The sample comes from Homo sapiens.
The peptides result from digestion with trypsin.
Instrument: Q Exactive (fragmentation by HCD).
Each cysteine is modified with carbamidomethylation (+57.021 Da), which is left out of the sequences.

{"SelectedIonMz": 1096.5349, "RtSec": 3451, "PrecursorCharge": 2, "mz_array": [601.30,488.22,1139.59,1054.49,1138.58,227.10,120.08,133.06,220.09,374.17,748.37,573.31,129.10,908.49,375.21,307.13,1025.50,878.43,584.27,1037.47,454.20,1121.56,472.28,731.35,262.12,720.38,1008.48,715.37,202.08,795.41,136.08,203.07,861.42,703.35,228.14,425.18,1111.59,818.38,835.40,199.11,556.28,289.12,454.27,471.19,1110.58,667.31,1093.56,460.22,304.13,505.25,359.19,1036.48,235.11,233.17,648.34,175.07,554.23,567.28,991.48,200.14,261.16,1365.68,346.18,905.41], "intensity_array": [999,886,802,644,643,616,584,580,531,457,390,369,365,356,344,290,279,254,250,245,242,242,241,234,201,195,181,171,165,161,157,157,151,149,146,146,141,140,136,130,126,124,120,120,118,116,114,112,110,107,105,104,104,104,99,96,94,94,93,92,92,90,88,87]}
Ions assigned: y1 133.06 | y2 220.09 | y3 307.13 | y4 454.20 | y5 567.28 | y9 1054.49 | b3 359.19 | b4 472.28 | b6 715.37 | b7 878.43 | b8 1025.50 | b9 1138.58 | y2-18 202.08 | y2-17 203.07 | y3-18 289.12 | y9-18 1036.48 | y9-17 1037.47 | b4-18 454.27 | b8-17 1008.48 | b9-17 1121.56 | b14-17^2 861.42 | a9 1110.58 | int. PEF 374.17 | int. NYF 425.18 | int. PEFN 488.22 | int. ENYF 554.23 | int. PEFNL 601.30 | int. PEFNLF 748.37 | imm. F 120.08 | imm. Y 136.08 | a9 isotope 1111.59 | b9 isotope 1139.59
Best hit: TEKLENYFIPEFNLFSSN
Conf.: very strong, 99%
PTMs: none
Molecular formula: C102H146N22O32
Backbone bonds with an ion: 11 of 17
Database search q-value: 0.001
Source protein: Cyclic GMP-AMP synthase (CGAS, Q8N884)
Location: 477-494
Cleavage: one end was not made by the enzyme
Residues whose order the peaks leave open: T1-K3, E5-N6, P10-N13